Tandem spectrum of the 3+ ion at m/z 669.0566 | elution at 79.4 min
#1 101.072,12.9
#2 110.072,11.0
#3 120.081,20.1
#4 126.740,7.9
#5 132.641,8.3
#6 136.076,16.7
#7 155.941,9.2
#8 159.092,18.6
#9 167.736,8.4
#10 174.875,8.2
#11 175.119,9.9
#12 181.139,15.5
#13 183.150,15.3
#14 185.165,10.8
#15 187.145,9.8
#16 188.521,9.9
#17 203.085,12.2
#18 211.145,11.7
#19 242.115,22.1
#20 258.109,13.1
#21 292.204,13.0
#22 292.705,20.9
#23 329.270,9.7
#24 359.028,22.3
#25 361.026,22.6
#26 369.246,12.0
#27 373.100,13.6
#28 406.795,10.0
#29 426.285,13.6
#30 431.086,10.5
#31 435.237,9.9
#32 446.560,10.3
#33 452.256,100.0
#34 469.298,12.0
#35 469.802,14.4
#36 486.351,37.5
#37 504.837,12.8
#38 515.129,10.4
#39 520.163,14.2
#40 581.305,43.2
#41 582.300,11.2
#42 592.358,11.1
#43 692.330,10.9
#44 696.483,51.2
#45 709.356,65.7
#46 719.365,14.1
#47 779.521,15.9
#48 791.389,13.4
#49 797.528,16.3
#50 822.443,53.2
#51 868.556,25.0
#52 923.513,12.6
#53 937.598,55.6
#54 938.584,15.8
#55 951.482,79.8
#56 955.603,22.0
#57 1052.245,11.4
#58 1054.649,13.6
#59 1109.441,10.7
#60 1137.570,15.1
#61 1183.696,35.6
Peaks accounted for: 101.072 [immonium Q], 181.139 [y1], 183.150 [PI-CO internal], 211.145 [PI internal], 258.109 [QE internal], 292.204 [b5²⁺], 435.237 [y4-NH3], 452.256 [y4], 469.298 [b9-H2O²⁺], 486.351 [b4], 581.305 [y5], 592.358 [b11²⁺], 692.330 [y6-NH3], 696.483 [b6], 709.356 [y6], 779.521 [b7-H2O], 797.528 [b7], 822.443 [y7], 868.556 [b8], 937.598 [b9-H2O], 938.584 [b9-NH3], 951.482 [y8], 955.603 [b9], 1137.570 [y10], 1183.696 [b11]
Peptide: LR[Label:13C(6)]PIPITASVEIQEPSSR[Label:13C(6)]
P(correct): 99%
Molecular formula: C75[13C]12H149N25O28
Precursor error: +3.6 ppm
Explained intensity: 62%
Backbone bonds with an ion: 12 of 17
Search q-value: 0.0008
Protein's organism: Homo sapiens
Measured neutral mass: 2004.148 Da
Order not shown by the fragments: L1-I4, P15-S17

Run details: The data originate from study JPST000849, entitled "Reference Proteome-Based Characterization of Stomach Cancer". The sample originates from Homo sapiens. Recorded for this sample: strain: SNU-1; material: cells; health: stomach cancer; fraction: fraction 7. The protease used was trypsin. The peptide ions were fragmented by HCD; the mass spectrometer was Q Exactive.